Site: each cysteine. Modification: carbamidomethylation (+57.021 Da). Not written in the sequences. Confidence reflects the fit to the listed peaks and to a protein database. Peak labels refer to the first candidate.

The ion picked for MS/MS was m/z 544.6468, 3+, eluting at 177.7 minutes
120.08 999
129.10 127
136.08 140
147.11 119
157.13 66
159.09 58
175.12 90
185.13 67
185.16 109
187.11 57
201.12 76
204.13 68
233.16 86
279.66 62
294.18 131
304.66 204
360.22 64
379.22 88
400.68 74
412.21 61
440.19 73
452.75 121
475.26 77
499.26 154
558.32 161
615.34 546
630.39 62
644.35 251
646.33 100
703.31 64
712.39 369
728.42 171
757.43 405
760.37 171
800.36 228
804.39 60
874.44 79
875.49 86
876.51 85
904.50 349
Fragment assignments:
- 147.11: y1
- 204.13: y2
- 360.22: y4
- 558.32: y6
- 279.66: y6(2+)
- 615.34: y7
- 728.42: y8
- 875.49: y9
- 644.35: b6
- 757.43: b7
- 379.22: b7(2+)
- 904.50: b8
- 452.75: b8(2+)
- 129.10: y1-18
- 187.11: y2-17
- 876.51: a8
- 412.21: internal-PTGVG
- 120.08: imm(F)
Ranking:
* RPVGSFLFLGPTGVGK	0.99
Theoretical neutral mass: 1630.9195 Da | Mass error: -0.6 ppm | Residues the ladder does not order: R1-F6, P11-T12, G13-V14

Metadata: Conditions of this sample: organism: Synechococcus; treatment: cyanophage infection. Peptides were generated by digestion with trypsin. Acquisition: HCD on Q Exactive.